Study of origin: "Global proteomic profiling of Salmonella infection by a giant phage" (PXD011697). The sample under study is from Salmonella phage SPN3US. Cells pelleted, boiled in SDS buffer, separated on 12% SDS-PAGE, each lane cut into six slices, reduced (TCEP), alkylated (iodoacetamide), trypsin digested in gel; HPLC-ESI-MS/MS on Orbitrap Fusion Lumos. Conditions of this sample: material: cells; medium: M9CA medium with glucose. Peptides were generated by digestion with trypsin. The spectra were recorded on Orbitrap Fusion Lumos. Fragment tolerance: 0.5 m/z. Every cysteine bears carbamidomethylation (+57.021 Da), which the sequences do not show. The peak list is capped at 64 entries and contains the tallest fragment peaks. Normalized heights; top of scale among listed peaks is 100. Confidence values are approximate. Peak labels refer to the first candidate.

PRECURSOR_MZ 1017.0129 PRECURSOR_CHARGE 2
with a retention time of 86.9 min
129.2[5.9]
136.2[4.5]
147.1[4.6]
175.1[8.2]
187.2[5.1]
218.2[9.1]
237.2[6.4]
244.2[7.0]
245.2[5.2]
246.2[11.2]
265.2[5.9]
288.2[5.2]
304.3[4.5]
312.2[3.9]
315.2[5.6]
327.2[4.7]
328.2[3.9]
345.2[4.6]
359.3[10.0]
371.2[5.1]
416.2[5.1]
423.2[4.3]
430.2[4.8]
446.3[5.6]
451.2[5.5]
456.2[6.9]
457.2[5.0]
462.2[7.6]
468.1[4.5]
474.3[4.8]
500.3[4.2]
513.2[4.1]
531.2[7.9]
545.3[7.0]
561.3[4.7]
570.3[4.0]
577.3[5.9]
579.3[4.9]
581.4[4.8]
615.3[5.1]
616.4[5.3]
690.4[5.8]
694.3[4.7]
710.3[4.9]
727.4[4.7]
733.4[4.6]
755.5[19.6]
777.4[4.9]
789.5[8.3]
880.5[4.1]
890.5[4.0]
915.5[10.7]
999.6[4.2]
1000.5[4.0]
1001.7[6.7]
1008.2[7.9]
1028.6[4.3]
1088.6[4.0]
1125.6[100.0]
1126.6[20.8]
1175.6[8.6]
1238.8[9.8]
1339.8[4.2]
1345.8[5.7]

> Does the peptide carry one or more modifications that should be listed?
None.

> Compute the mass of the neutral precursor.
It comes to 2032.011 Da, via (m/z − 1.00728) × 2.

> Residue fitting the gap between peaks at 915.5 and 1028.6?
A gap of 113.1 fits leucine or isoleucine (L/I), residue mass 113.1.

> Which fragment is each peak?
y_1 (175.1), a_2 (237.2), y_2 (246.2), b_2 (265.2), b_3-H2O (304.3), y_3 (359.3), a_4 (423.2), b_4 (451.2), y_4 (545.3), b_5-H2O (561.3), b_5 (579.3), b_6 (694.3), y_6 (755.5), b_7-H2O (777.4), b_8-H2O (890.5), y_7 (915.5), precursor-H2O²⁺ (1008.2), y_8 (1028.6), y_9 (1125.6), y_9 isotope (1126.6), y_10 (1238.8), y_11 (1339.8)

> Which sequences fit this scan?
YTGEQDTLPLCPLWIAR
Match confidence: firm